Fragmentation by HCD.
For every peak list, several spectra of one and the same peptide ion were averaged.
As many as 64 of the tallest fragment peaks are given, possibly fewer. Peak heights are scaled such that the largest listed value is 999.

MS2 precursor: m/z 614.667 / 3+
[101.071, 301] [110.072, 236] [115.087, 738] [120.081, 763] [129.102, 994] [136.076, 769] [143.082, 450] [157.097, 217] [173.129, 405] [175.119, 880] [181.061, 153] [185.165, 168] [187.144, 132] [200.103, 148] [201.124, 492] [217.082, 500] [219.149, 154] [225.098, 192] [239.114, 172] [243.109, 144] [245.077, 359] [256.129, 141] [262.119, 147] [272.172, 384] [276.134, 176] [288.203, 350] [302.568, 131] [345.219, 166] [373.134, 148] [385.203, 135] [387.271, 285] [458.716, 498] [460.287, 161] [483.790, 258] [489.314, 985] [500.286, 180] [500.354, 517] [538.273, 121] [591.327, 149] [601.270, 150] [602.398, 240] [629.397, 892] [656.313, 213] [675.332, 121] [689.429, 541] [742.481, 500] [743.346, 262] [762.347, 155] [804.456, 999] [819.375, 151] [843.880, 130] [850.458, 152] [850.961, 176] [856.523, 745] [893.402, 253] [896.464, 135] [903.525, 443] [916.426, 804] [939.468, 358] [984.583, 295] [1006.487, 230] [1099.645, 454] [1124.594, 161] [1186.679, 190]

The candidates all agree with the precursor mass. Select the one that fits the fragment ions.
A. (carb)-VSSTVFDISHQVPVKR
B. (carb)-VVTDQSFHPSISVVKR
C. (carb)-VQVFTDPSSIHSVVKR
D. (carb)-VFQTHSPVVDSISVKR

Option D, (carb)-VFQTHSPVVDSISVKR. Counting the matched b and y ions gives 3 for A, 3 for B, 3 for C and 14 for D.

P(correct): 0.99
Matched peaks: 804.456: y7, 489.314: y4, 175.119: y1, 120.081: Imm-F, 115.087: a1, 689.429: y6, 1099.645: y10, 143.082: b1, 903.525: y8, 939.468: b8, 101.071: Imm-Q, 984.583: y9-H2O, 743.346: b6, 602.398: y5, 110.072: Imm-H, 656.313: b5, 1186.679: y11, 850.961: y15++ iso1, 345.219: y6++, 850.458: y15++